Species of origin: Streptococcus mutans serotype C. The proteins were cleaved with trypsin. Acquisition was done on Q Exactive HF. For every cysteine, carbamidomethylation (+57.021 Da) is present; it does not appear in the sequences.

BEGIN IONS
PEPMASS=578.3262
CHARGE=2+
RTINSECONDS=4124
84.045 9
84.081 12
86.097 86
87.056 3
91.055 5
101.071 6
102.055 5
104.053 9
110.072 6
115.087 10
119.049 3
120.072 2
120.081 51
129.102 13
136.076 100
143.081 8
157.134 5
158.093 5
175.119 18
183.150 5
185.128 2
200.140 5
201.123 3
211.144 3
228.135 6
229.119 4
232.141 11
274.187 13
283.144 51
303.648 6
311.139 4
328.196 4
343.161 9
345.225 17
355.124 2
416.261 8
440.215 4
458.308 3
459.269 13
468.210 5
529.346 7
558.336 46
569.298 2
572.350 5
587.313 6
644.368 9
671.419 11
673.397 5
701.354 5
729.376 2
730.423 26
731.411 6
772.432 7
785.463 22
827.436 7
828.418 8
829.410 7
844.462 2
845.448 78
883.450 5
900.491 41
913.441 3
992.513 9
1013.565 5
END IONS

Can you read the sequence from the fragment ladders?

Precursor at m/z 578.3262 and 2+, hence neutral mass 1154.638 Da.

The y series goes from the C-terminus, and its starting value is water plus a proton (19.018):
y1 175.119: +156.101 = R
y2 232.141: +57.022 = G
y3 345.225: +113.084 = L/I
y4 459.269: +114.044 = N
y5 558.336: +99.067 = V
y6 671.419: +113.083 = L/I
y7 785.463: +114.044 = N
y8 900.491: +115.028 = D
y9 1013.565: +113.074 = L/I
From: last y ion; to: whole peptide (MH+); difference: 142.08 = a gap consistent with A + A

That gives [142.08]LDNLVNLGR; these steps do not settle the rest. L is written for L/I.

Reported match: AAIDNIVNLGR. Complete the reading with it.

The gap of 142.08 is AA, calculated 142.074.
Whole peptide: calculated 1154.641 Da, measured 1154.638.

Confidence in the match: confident
Peak identities:
- 86.097: L/I immonium
- 87.056: N immonium
- 115.087: a2
- 143.081: b2
- 158.093: y1-17
- 175.119: y1
- 232.141: y2
- 328.196: y3-17
- 343.161: internal-IDN
- 345.225: y3
- 459.269: y4
- 468.210: b5-17
- 558.336: y5
- 671.419: y6
- 785.463: y7
- 900.491: y8
- 1013.565: y9